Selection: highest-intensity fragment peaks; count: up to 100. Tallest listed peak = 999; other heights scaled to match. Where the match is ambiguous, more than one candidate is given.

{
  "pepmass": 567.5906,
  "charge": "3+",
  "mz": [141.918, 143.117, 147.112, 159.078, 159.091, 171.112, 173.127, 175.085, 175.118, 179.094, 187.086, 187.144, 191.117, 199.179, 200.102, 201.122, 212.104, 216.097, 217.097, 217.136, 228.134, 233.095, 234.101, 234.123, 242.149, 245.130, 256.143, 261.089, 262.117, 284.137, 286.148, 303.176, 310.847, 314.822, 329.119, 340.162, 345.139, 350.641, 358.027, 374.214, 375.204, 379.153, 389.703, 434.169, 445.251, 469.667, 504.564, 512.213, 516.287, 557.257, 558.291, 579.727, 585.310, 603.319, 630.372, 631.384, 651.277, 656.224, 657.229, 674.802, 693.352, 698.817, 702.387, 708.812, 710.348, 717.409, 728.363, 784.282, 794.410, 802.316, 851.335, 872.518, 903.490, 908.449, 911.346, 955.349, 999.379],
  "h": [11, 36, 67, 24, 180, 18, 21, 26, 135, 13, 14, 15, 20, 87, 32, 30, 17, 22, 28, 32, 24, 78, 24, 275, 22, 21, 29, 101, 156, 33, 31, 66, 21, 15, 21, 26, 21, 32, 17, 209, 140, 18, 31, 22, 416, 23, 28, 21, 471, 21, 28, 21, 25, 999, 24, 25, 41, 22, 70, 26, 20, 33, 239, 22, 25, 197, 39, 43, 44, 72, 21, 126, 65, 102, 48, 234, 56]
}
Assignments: y1 at 175.118 | y2 at 303.176 | y3 at 374.214 | y4 at 445.251 | y5 at 516.287 | y6 at 603.319 | y7 at 702.387 | b2 at 262.117 | b3 at 375.204 | b5 at 656.224 | b6 at 784.282 | b8 at 999.379 | y2-NH3 at 286.148 | y6-H2O at 585.310 | a2 at 234.123 | internal SA at 159.078 | internal AQ at 200.102 | internal TN at 216.097
Sequence: NFILDQTNVSAAAQR plus an iron(III) ion in place of three protons (+52.911 Da), site not determined
Confidence in the match: 0.90
Organism: Homo sapiens

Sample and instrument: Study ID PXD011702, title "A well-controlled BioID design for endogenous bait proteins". Taxon: Homo sapiens. The sample: strain: HCT116; material: cells; treatment: doxorubicin and biotin; dose: doxorubicin 1 µM; biotin 50 µM; time: 24 h; medium: McCoy's 5A with dialyzed FBS; extract: streptavidin enrichment of biotinylated proteins. Enzymatic digestion was performed using trypsin. Measured on Q Exactive. Peaks come from MaxQuant's processed lists, in which most multiply charged fragments are given as 1+.